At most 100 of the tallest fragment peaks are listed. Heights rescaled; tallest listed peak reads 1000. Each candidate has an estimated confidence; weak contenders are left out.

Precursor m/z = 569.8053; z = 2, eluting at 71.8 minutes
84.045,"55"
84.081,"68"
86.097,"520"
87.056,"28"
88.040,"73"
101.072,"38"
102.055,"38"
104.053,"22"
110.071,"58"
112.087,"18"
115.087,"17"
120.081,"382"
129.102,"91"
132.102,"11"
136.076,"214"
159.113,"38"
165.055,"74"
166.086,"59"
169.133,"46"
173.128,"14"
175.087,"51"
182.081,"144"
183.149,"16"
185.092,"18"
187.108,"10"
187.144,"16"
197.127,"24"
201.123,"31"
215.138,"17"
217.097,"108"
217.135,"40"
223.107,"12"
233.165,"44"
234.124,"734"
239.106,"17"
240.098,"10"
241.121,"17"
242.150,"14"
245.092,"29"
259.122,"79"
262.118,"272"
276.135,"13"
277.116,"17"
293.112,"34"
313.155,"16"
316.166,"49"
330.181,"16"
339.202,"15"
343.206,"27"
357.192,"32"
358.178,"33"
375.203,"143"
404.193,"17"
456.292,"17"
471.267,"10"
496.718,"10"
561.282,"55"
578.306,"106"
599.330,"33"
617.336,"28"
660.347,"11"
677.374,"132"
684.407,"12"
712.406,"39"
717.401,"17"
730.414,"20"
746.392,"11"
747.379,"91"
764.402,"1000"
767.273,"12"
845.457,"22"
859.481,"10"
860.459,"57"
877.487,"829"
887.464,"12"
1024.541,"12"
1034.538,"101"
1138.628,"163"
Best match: NFISVRQQF 99%
Modified residues: none
Calculated mass: 1137.5931 Da
Bond coverage: 8 of 8
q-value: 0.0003
Precursor neutral mass: 1137.596 Da
Order not shown by the fragments: none
Fragment matches:
- 84.045: Imm-Q-NH3
- 86.097: Imm-L/I
- 87.056: a1
- 101.072: Imm-Q
- 112.087: Imm-R-NH3
- 120.081: Imm-F
- 159.113: int SV-CO
- 166.086: y1
- 173.128: int IS-CO
- 187.108: int SV
- 201.123: int IS
- 234.124: a2
- 245.092: b2-NH3
- 262.118: b2
- 276.135: y2-H2O
- 277.116: y2-NH3
- 343.206: int SVR
- 357.192: b3-H2O
- 358.178: b3-NH3
- 375.203: b3
- 404.193: y3-H2O
- 456.292: int ISVR
- 471.267: int SVRQ
- 561.282: precursor-NH3++
- 578.306: y4
- 660.347: y5-NH3
- 677.374: y5
- 717.401: b6
- 746.392: y6-H2O
- 747.379: y6-NH3
- 764.402: y6
- 845.457: b7
- 859.481: y7-H2O
- 860.459: y7-NH3
- 877.487: y7
- 1024.541: y8

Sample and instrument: Sample origin: Homo sapiens. Sample conditions: extract: MHC class I immunoprecipitated peptides. Protease treatment was omitted before the peptides were measured. Mass spectrometer used: orbitrap.